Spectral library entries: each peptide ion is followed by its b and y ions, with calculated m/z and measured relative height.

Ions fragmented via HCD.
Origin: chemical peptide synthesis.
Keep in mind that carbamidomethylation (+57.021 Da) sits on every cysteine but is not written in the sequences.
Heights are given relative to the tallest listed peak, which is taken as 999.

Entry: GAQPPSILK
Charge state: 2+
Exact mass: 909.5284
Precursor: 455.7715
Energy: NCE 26
MZ,abundance,annotation
782.477,22,y_7
654.419,999,y_6
557.366,118,y_5
460.313,25,y_4
427.261,29,y_8^2
391.742,7,y_7^2
373.281,6,y_3
354.177,5,b_4
327.713,50,y_6^2
279.186,23,y_5^2
260.197,29,y_2
257.124,101,b_3
147.113,64,y_1
129.066,148,b_2

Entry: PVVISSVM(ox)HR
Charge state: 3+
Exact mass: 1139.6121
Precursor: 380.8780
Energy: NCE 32
MZ,abundance,annotation
845.430,275,y_7
732.346,999,y_6
645.314,250,y_5
558.282,187,y_4
496.313,48,b_5
472.753,70,y_8^2
459.213,378,y_3
423.219,188,y_7^2
409.281,113,b_4
366.677,250,y_6^2
323.160,113,y_5^2
312.178,461,y_2
296.197,317,b_3
279.644,76,y_4^2
197.128,620,b_2
175.119,608,y_1
156.593,46,y_2^2

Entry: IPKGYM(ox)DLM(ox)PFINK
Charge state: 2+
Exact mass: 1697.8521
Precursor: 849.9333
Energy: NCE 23
MZ,abundance,annotation
1488.723,44,y_12
1438.711,86,b_12
1360.628,169,y_11
1325.627,64,b_11
1303.606,26,y_10
1140.543,44,y_9
1081.506,272,b_9
993.507,39,y_8
878.480,140,y_7
821.386,190,b_7
793.391,999,y_13^2
776.881,136,b_13^2
765.396,62,y_6
744.865,757,y_12^2
719.859,69,b_12^2
706.359,52,b_6
663.317,102,b_11^2
618.361,379,y_5
559.324,67,b_5
541.256,21,b_9^2
521.308,14,y_4
396.261,39,b_4
374.240,110,y_3
339.239,240,b_3
261.156,374,y_2
211.144,106,b_2
147.113,45,y_1

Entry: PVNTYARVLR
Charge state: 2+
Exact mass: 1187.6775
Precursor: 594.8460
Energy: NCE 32
MZ,abundance,annotation
1091.632,51,y_9
1014.573,449,b_9
992.564,176,y_8
901.489,96,b_8
878.521,50,y_7
802.421,70,b_7
777.473,51,y_6
614.410,70,y_5
575.282,36,b_5
546.320,245,y_9^2
543.373,18,y_4
507.790,35,b_9^2
496.785,251,y_8^2
451.248,39,b_8^2
439.764,84,y_7^2
412.219,106,b_4
389.240,20,y_6^2
387.271,95,y_3
311.171,242,b_3
288.203,80,y_2
197.128,500,b_2
175.119,999,y_1

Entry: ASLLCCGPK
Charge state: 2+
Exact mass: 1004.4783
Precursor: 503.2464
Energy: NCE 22
MZ,abundance,annotation
934.448,53,y_8
859.380,5,b_8
847.416,345,y_7
762.327,15,b_7
734.332,999,y_6
705.306,15,b_6
621.248,982,y_5
545.275,27,b_5
467.728,312,y_8^2
461.218,145,y_4
424.212,983,y_7^2
385.245,155,b_4
367.670,89,y_6^2
311.128,5,y_5^2
301.187,71,y_3
272.160,306,b_3
244.166,64,y_2
159.076,235,b_2
147.113,11,y_1

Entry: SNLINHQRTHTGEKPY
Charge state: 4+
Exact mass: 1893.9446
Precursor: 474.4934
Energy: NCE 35
MZ,abundance,annotation
1302.666,11,b_11
932.447,14,y_8
831.400,14,y_7
790.900,20,y_13^2
734.358,84,y_12^2
694.341,48,y_6
679.352,12,b_6
677.337,76,y_11^2
651.837,76,b_11^2
608.807,83,y_10^2
593.293,87,y_5
565.297,57,y_14^3
544.778,14,y_9^2
536.271,34,y_4
527.602,74,y_13^3
489.908,142,y_12^3
466.727,30,y_8^2
451.893,79,y_11^3
407.229,66,y_3
406.207,8,y_10^3
347.674,17,y_6^2
315.166,57,b_3
297.150,30,y_5^2
279.134,999,y_2
202.082,426,b_2
182.081,23,y_1